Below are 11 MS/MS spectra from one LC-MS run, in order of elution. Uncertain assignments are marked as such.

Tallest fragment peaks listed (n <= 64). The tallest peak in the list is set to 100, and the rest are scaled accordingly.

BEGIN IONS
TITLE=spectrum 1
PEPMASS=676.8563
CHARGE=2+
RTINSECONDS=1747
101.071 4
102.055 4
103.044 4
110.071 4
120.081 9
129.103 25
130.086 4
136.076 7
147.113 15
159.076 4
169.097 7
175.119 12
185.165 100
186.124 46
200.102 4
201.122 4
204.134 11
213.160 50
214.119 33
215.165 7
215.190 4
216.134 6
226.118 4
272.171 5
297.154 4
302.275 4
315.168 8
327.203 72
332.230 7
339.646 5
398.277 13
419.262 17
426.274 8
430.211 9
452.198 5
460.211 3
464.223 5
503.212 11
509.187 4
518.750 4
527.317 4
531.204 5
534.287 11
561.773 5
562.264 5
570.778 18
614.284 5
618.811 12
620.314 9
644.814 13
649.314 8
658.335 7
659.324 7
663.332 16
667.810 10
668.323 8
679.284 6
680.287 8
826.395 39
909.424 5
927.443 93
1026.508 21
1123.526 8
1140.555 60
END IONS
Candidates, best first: not identified

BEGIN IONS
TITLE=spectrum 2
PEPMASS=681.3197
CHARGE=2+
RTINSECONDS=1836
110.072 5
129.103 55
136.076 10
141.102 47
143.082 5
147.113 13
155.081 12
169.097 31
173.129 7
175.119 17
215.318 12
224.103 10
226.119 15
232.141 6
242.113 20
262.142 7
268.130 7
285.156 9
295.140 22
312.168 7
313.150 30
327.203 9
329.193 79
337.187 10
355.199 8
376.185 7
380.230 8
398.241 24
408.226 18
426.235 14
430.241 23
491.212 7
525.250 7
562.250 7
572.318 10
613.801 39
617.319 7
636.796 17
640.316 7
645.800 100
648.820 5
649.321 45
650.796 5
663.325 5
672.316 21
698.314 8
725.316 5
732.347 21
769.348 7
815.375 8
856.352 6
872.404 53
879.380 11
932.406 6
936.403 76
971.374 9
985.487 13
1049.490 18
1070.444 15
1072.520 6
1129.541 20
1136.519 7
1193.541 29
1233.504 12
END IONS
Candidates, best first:
1. APGSIGM[Oxidation]C[Propionamide]QTPGR, probability 75%
Peak labels: {"a2+": 141.102, "PG internal": 155.081, "b2+": 169.097, "y1+": 175.119, "PGS-H2O internal": 224.103, "b3+": 226.119, "y2+": 232.141, "PGS internal": 242.113, "a4+": 285.156, "b4-H2O+": 295.140, "y3-NH3+": 312.168, "b4+": 313.150, "y3+": 329.193, "PGSI internal": 355.199, "a5+": 398.241, "b5-H2O+": 408.226, "b5+": 426.235, "y4+": 430.241, "y9++": 525.250, "y12-CH4SO++": 613.801, "y12-H2O++": 636.796, "y12++": 645.800, "precursor-CH4SO++": 649.321, "precursor-H2O++": 672.316, "y6+": 732.347, "y8-CH4SO+": 872.404, "y7+": 879.380, "b9+": 932.406, "y8+": 936.403, "y9-CH4SO+": 985.487, "y9+": 1049.490, "y10-CH4SO+": 1072.520, "y11-CH4SO+": 1129.541, "y10+": 1136.519, "y11+": 1193.541}

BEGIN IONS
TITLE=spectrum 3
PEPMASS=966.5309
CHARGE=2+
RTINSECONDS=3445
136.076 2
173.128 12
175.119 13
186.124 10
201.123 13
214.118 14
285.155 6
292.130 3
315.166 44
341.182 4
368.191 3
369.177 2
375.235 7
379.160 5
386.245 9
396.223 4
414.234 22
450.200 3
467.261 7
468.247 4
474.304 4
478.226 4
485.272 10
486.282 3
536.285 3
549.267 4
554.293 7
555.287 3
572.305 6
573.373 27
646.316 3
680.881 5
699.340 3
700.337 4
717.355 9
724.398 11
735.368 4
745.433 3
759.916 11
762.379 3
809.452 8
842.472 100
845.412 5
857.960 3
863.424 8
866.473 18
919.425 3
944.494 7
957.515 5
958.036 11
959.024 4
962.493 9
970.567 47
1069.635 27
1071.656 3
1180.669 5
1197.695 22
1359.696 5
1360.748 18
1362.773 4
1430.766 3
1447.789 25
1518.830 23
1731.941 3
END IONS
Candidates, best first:
1. TVNVASYQVKPGDVVSVR[Methyl], probability 30%
Peak labels: {"immonium Y": 136.076, "a2+": 173.128, "VN-CO internal": 186.124, "b2+": 201.123, "VN internal": 214.118, "NVA internal": 285.155, "YQ internal": 292.130, "b3+": 315.166, "PGDV internal": 369.177, "y3+": 375.235, "SYQ internal": 379.160, "b4-H2O+": 396.223, "b4+": 414.234, "ASYQ internal": 450.200, "b5-H2O+": 467.261, "b5-NH3+": 468.247, "y4+": 474.304, "SYQV internal": 478.226, "b5+": 485.272, "b6-H2O+": 554.293, "b6+": 572.305, "y5+": 573.373, "y12++": 680.881, "b7-H2O+": 717.355, "y13++": 724.398, "b7+": 735.368, "y14++": 759.916, "y15++": 809.452, "y8+": 842.472, "b8-H2O+": 845.412, "y16-NH3++": 857.960, "b8+": 863.424, "y16++": 866.473, "b9+": 962.493, "y9+": 970.567, "y10+": 1069.635, "y11-NH3+": 1180.669, "y11+": 1197.695, "b13+": 1359.696, "y12+": 1360.748, "y13-NH3+": 1430.766, "y13+": 1447.789, "y14+": 1518.830, "y16+": 1731.941}

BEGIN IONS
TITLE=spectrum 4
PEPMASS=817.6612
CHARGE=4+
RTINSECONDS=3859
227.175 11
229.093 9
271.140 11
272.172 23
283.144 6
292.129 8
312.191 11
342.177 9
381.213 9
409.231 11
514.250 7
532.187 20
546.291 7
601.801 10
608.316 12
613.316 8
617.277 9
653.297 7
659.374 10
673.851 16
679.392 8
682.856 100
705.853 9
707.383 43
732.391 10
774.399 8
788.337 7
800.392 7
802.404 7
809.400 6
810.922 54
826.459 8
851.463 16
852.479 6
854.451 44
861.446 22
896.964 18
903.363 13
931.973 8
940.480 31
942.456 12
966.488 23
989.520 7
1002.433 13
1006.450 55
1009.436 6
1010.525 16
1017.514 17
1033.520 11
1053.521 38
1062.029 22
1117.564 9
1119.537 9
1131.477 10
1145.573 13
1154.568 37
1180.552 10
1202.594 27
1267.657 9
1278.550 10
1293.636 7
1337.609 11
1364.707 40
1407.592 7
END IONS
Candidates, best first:
1. [Formyl]-RTPPAGVFYQGWSATPIANGSLGHDIHHPR, probability 45%
2. RT[Formyl]PPAGVFYQGWSATPIANGSLGHDIHHPR, probability 5%
Peak labels (first sequence): {"y2+": 272.172, "YQ internal": 292.129, "TPI internal": 312.191, "y3+": 409.231, "y4+": 546.291, "b11++": 601.801, "b6+": 608.316, "y11++": 613.316, "y5+": 659.374, "a7+": 679.392, "y13++": 705.853, "b7+": 707.383, "y6+": 774.399, "y15-NH3++": 802.404, "y15++": 810.922, "a8+": 826.459, "b8+": 854.451, "y16++": 861.446, "y17++": 896.964, "y18-NH3++": 931.973, "y18++": 940.480, "a9+": 989.520, "b9+": 1017.514, "y19++": 1033.520, "y20-NH3++": 1053.521, "y20++": 1062.029, "b10+": 1145.573, "b11+": 1202.594}

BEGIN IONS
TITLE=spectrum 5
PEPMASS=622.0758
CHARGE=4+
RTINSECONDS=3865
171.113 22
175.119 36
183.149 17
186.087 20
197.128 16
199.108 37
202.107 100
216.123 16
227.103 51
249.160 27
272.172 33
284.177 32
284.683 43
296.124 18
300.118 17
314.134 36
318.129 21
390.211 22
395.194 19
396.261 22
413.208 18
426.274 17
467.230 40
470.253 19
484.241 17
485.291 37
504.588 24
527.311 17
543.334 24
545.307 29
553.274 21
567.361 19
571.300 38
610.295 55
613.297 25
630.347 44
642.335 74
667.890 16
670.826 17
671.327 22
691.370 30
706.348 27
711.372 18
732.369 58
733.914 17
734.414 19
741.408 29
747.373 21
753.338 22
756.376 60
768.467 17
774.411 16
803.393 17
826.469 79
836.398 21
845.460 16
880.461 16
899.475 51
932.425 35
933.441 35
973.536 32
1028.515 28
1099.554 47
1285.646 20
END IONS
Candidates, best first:
1. STEIKAPVFPESVAEGTVATWHK as its M+1 isotope, probability 99%
Molecular formula: C113H174N28O35
Peak labels: {"PES-H2O internal": 296.124, "b3-H2O+": 300.118, "PES internal": 314.134, "b3+": 318.129, "KAPV internal": 396.261, "b4-H2O+": 413.208, "y3+": 470.253, "PESVA internal": 484.241, "y14+++": 504.588, "y4+": 571.300, "b6+": 630.347, "y5+": 642.335, "y6+": 741.408, "y14-H2O++": 747.373, "y14++": 756.376, "b8+": 826.469, "y8+": 899.475, "b9+": 973.536, "y9+": 1028.515, "y10+": 1099.554, "y12+": 1285.646}

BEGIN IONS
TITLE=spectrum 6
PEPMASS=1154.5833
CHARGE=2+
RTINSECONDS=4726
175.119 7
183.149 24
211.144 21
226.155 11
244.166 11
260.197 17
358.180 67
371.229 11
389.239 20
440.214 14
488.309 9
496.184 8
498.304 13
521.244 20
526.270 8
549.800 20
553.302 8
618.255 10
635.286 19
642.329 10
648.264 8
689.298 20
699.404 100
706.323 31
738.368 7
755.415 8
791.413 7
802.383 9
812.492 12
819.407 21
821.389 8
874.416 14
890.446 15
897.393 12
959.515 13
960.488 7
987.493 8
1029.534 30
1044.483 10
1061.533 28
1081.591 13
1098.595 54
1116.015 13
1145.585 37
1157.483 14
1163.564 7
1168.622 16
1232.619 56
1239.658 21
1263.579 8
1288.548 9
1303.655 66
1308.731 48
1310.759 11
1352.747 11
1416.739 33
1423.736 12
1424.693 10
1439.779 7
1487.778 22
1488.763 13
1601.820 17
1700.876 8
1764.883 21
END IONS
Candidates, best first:
1. AVPLM[Dioxidation]YNALASGEM[Oxidation]LPNVELK, probability 85%
Molecular formula: C101H166N24O33S2
Peak labels: {"y2+": 260.197, "M[Oxidation]LP internal": 358.180, "y3-H2O+": 371.229, "y3+": 389.239, "PNVE internal": 440.214, "y4+": 488.309, "b5-H2O+": 526.270, "PNVEL internal": 553.302, "y6+": 699.404, "y7+": 812.492, "b7+": 821.389, "b8-H2O+": 874.416, "y8+": 959.515, "b9-H2O+": 987.493, "y10-CH4SO+": 1081.591, "y10+": 1145.585, "y11-CH4SO+": 1168.622, "y11+": 1232.619, "y12-CH4SO+": 1239.658, "y12+": 1303.655, "y13-CH4SO+": 1352.747, "y13+": 1416.739, "y14+": 1487.778, "y15+": 1601.820, "y16-CH4SO+": 1700.876, "y16+": 1764.883}

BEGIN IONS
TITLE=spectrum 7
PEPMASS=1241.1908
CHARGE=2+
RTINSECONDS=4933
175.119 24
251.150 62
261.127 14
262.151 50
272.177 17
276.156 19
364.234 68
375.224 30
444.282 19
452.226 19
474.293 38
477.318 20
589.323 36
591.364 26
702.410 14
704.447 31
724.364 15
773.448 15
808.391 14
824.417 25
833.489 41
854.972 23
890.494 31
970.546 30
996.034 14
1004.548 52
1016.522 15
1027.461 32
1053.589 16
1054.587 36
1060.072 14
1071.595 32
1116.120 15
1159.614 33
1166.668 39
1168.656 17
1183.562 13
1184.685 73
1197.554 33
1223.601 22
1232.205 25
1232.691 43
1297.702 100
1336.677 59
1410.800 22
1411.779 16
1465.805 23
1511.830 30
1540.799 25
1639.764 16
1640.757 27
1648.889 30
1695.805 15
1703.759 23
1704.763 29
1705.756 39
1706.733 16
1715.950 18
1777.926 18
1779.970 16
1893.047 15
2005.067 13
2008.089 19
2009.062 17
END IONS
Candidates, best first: no reliable match

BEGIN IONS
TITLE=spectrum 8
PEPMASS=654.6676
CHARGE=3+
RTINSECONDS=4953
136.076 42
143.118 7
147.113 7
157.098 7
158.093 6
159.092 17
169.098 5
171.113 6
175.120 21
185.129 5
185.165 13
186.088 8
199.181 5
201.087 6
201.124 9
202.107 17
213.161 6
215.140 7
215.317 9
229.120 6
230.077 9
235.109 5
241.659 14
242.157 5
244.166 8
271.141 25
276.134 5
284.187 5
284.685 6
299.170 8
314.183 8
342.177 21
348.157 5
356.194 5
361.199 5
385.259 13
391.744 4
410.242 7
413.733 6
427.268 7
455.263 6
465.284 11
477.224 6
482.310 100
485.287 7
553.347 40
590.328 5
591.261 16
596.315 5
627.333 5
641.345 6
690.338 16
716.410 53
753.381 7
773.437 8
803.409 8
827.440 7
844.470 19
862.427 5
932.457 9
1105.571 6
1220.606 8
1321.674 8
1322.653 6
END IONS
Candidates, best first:
1. GANALWNQGGFQYAPPIR as its M+2 isotope, probability 90%
Molecular formula: C90H130N26O24
Peak labels: {"immonium Y": 136.076, "y1-NH3+": 158.093, "immonium W": 159.092, "AP internal": 169.098, "y1+": 175.120, "AL internal": 185.129, "AN internal": 186.088, "YA internal": 235.109, "y4++": 241.659, "FQ internal": 276.134, "NAL internal": 299.170, "y3+": 385.259, "y4-NH3+": 465.284, "y4+": 482.310, "y5+": 553.347, "y6+": 716.410, "y7-NH3+": 827.440, "y7+": 844.470}

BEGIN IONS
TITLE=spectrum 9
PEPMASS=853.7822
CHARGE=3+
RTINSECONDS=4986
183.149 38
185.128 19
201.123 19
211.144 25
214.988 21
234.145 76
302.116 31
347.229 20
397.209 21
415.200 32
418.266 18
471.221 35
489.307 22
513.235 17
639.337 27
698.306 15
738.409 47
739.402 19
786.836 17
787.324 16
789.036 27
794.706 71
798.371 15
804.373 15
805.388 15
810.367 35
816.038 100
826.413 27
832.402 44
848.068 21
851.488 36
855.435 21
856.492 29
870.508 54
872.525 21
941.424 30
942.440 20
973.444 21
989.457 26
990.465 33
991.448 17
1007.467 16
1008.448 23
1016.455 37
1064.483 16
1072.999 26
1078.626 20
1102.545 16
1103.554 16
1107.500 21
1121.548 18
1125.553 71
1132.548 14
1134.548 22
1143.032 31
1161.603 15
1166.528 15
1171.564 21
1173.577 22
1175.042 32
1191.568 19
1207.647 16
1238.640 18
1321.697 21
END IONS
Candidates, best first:
1. AVPER[Methyl]GDLSADINENLIVELYSK, probability 10%
2. AVPERGDLSAD[Methyl]INENLIVELYSK, probability 10%
3. AVPERGD[Methyl]LSADINENLIVELYSK, probability 10%
4. AVPE[Methyl]RGDLSADINENLIVELYSK, probability 5%
Peak labels (first sequence): {"y2+": 234.145, "b4+": 397.209, "INEN internal": 471.221, "y5+": 639.337, "y6+": 738.409, "y7+": 851.488, "y9+": 1078.626, "b11+": 1125.553, "y10+": 1207.647, "b12+": 1238.640, "y11+": 1321.697}

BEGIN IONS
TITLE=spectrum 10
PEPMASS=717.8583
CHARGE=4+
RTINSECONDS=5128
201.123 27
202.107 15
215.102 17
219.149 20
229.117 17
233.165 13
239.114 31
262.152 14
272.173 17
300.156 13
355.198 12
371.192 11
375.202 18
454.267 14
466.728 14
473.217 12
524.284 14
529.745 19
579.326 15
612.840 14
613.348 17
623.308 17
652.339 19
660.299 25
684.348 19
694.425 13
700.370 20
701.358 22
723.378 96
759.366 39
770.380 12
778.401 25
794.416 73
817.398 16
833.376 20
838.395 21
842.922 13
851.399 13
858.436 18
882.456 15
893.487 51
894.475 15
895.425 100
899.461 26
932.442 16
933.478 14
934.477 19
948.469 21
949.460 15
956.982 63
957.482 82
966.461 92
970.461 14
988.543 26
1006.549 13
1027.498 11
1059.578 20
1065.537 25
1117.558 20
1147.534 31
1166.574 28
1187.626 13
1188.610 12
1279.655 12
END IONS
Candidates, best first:
1. VDW[Trp->Kynurenin]PSAVVEGGSSGSGLLTVAGDGSYQLR, probability 35%
Peak labels: {"b2+": 215.102, "PSAV internal": 355.198, "PSAVV internal": 454.267, "y4+": 579.326, "b6+": 660.299, "y6+": 723.378, "b7+": 759.366, "y7+": 838.395, "b8+": 858.436, "y8+": 895.425, "y9+": 966.461, "y10+": 1065.537, "y11+": 1166.574, "y12+": 1279.655}

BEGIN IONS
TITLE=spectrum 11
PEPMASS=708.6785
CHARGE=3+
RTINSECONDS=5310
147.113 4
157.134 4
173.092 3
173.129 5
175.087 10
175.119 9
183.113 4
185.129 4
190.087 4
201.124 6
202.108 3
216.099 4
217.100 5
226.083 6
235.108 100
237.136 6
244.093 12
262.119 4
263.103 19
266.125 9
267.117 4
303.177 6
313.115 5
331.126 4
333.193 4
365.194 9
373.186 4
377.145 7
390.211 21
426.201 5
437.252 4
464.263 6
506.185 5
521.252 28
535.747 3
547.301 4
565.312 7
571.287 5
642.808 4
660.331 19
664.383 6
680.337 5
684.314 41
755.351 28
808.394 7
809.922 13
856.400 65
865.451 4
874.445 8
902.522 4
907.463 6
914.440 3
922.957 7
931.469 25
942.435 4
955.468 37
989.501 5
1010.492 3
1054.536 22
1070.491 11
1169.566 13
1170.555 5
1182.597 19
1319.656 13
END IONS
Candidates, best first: no confident match

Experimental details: The digesting enzyme was trypsin. Tandem mass spectra were obtained on Q Exactive HF-X by means of HCD fragmentation.